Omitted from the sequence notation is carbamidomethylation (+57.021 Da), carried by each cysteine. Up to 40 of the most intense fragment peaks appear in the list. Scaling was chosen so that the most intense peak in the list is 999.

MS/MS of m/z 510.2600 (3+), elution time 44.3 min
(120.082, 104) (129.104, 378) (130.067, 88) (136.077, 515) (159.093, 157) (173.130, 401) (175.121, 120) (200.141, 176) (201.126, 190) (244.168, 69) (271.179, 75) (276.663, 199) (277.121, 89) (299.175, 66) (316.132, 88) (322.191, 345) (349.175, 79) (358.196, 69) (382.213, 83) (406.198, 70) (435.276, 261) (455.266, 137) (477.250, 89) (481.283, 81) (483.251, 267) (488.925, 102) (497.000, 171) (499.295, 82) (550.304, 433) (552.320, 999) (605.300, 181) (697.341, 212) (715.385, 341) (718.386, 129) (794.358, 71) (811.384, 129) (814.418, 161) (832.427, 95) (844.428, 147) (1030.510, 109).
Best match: SLAAGVWEYPPNPK (very likely)
Modifications: none
Intensity explained: 57%
Cleavages seen: 7 of 13
Measured neutral mass: 1527.758 Da
Interpreted peaks: [(552.320, "y5"), (136.077, "Y immonium"), (173.130, "a2"), (129.104, "y1-H2O"), (715.385, "y6"), (276.663, "y5++"), (201.126, "b2"), (814.418, "b8"), (159.093, "W immonium"), (844.428, "y7"), (455.266, "y4"), (1030.510, "y8"), (316.132, "int(WE)"), (382.213, "b5-H2O"), (499.295, "b6"), (481.283, "b6-H2O"), (244.168, "y2"), (358.196, "y6++"), (299.175, "int(AAGV)")]
Looks chimeric with: AKFEELNM[Oxidation]DLFR, 3+, precursor 510.25. Ions: y1 175.121, b2 200.141, y2 322.191, y3 435.276, y4 550.304, b5 605.300, y5 697.341, b6 718.386, y6 811.384, b7 832.427

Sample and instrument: Derived from Homo sapiens. Protein digestion was performed with trypsin. Peptides were fragmented with HCD.